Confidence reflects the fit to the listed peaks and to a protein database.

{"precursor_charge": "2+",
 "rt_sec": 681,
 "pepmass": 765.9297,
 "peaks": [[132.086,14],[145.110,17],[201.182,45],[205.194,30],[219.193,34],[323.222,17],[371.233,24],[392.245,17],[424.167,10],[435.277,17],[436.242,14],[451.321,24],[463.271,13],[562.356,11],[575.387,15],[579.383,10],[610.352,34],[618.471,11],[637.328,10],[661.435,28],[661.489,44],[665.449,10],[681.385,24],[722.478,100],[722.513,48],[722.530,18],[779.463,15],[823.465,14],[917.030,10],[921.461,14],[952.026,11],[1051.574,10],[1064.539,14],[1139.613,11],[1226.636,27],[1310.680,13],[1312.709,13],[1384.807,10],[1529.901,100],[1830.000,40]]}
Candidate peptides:
1) (+304.21)-SAFAAAEQK(+304.21), probability 0.99
Monoisotopic mass: 1529.8663 Da
Intensity explained: 17%
Bonds covered: 7 of 8
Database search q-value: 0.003
Measured neutral mass: 1529.845 Da
Residues the ladder does not order: A2-F3
Peak labels: b3+ at 610.35; b4+ at 681.39; y1+ at 451.32; b1+ at 392.25; y4+ at 779.46; b6+ at 823.47; y2-NH3+ at 562.36; y7-NH3+ at 1051.57; y2+ at 579.38

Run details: The sample material stems from Arachis hypogaea. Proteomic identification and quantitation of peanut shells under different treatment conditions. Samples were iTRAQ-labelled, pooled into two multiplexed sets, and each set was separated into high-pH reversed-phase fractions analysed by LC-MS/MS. Sample conditions: run type: fraction series; material: shell; extract: high-pH reversed-phase peptide fraction; itraq channels: mixed treatment conditions. The proteins had been digested by trypsin. Instrument | TripleTOF 5600.